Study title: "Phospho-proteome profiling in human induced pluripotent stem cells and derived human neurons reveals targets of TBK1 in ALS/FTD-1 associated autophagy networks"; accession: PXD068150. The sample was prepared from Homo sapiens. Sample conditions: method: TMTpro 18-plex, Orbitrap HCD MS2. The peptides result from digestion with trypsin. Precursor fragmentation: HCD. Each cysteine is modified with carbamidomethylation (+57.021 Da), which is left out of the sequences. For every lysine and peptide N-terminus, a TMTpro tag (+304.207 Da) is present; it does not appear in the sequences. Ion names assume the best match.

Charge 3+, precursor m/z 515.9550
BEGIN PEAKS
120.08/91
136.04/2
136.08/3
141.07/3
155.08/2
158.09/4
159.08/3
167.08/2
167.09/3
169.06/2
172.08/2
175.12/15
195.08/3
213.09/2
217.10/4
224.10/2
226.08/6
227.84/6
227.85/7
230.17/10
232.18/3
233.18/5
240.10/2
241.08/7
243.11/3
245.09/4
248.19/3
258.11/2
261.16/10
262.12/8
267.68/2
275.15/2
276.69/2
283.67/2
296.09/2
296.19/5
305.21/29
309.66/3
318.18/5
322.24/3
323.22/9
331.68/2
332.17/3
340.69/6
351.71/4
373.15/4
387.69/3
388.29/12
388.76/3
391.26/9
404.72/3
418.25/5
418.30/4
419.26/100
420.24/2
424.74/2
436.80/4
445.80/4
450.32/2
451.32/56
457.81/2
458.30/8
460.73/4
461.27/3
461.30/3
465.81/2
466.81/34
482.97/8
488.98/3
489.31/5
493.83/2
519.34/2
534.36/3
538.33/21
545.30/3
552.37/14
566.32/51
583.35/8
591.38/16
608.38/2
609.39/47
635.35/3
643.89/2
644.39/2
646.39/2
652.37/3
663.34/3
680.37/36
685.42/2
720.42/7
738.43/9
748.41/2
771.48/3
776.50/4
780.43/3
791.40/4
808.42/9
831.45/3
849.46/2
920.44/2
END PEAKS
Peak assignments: 419.26 is b(1), 120.08 is immonium F, 451.32 is y(1), 566.32 is b(2), 609.39 is y(3), 680.37 is b(3), 305.21 is cleaved tag, 538.33 is a(2), 591.38 is y(3)-H2O, 552.37 is y(2), 391.26 is a(1), 808.42 is b(4), 738.43 is y(4), 262.12 is int FN, 720.42 is y(4)-H2O, 296.19 is y(3)-H2O 2+, 791.40 is b(4)-NH3, 243.11 is int NQ, 652.37 is a(3), 780.43 is a(4), 534.36 is y(2)-H2O, 159.08 is int GT, 141.07 is int GT-H2O, 663.34 is b(3)-NH3, 240.10 is int QE-H2O, 258.11 is int QE, 424.74 is y(5)-H2O 2+, 920.44 is b(5)-NH3, 849.46 is y(5)-NH3, 276.69 is y(2) 2+, 267.68 is y(2)-H2O 2+
Peptide call: NFNQEGTK
P(correct): 99%
Modifications: only the fixed ones
Calculated mass: 1544.8444 Da